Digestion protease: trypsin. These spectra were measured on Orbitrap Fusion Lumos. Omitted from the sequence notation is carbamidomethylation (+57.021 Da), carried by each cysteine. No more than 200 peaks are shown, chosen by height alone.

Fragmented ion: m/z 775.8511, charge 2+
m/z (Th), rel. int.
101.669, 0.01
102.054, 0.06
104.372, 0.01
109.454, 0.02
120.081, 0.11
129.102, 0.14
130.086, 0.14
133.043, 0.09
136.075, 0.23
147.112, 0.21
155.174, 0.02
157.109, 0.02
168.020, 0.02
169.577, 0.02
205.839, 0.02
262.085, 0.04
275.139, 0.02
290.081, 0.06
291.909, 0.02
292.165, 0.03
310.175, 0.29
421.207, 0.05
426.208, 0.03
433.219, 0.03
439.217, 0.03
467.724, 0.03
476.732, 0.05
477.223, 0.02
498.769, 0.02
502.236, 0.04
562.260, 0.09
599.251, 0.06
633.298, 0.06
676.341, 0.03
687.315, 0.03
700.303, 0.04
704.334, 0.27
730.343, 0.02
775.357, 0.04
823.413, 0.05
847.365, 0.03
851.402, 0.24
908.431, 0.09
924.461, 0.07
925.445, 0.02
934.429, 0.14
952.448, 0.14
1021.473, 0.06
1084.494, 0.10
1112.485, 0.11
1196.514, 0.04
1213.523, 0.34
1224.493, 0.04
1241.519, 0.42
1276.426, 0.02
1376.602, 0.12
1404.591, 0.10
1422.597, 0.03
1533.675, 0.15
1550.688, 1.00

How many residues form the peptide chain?
It has 12 residues.

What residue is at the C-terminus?
Lysine, written K.

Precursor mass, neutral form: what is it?
That works out to 1549.688 Da: (m/z − 1.00728) × 2.

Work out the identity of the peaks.
147.112 y1 +K, 310.175 y2 +Y, 439.217 y3 +E, 599.251 y4 +C, 700.303 y5 +T, 847.365 y6 +F, 433.219 b3 +RFE, 562.260 b4 +E, 633.298 b5 +A, 704.334 b6 +A, 851.402 b7 +F, 426.208 b7²⁺, 952.448 b8 +T, 476.732 b8²⁺, 1112.485 b9 +C, 1241.519 b10 +E, 1404.591 b11 +Y, 129.102 y1-H2O, 130.086 y1-NH3, 292.165 y2-H2O, 421.207 y3-H2O, 1376.602 y11-H2O, 687.315 b6-NH3, 934.429 b8-H2O, 467.724 b8-H2O²⁺, 1224.493 b10-NH3, 676.341 a6, 823.413 a7, 924.461 a8, 1084.494 a9, 1213.523 a10, 1550.688 p, 262.085 int. TC, 290.081 int. CE, 102.054 E immonium, 120.081 F immonium, 133.043 C(cam) immonium, 136.075 Y immonium

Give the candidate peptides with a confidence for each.
RFEEAAFTCEYK [confident]

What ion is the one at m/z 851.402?
It is b7 at m/z 851.402: the first 7 residues (RFEEAAF), charge 1+.

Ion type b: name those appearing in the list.
b3, b4, b5, b6, b7, b8, b9, b10 and b11.